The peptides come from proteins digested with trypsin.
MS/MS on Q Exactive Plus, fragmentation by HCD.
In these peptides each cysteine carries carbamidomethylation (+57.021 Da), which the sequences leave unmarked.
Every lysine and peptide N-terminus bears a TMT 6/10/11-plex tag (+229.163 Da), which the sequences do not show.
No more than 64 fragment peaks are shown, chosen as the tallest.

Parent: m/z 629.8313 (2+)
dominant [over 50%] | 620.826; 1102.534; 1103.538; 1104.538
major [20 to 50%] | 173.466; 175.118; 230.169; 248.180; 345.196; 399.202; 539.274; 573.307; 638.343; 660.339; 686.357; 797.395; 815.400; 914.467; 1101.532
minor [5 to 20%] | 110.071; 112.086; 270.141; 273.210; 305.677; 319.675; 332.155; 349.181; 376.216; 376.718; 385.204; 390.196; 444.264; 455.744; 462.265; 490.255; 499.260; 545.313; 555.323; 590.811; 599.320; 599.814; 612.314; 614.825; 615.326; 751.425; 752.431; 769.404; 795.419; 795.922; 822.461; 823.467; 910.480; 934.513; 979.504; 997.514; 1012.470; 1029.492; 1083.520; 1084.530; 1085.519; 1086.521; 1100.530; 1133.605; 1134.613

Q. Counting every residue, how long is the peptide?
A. Its length is 9 residues.

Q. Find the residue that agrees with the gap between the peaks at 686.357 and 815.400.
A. The two peaks differ by 129.043; this matches glutamate (E), residue mass 129.043.

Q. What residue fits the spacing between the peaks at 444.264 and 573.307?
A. The separation is 129.043, consistent with glutamate (E) at residue mass 129.043.

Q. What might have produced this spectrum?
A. DVESHLSSR
Confidence: 99%
Runners-up: none found

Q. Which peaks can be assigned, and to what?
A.
- 620.826: parent-18^2
- 914.467: y8
- 399.202: b5^2
- 686.357: y6
- 345.196: b1
- 797.395: b5
- 660.339: b4
- 175.118: y1
- 230.169: whole tag
- 573.307: b3
- 815.400: y7
- 110.071: Imm-H
- 499.260: b7^2
- 444.264: b2
- 910.480: b6
- 455.744: b6^2
- 490.255: b7-18^2
- 390.196: b5-18^2
- 349.181: y3
- 769.404: a5
- 462.265: y4
- 599.320: y5
- 979.504: b7-18
- 112.086: Imm-R-17
- 545.313: a3
- 997.514: b7
- 332.155: y3-17

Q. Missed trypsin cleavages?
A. It has none.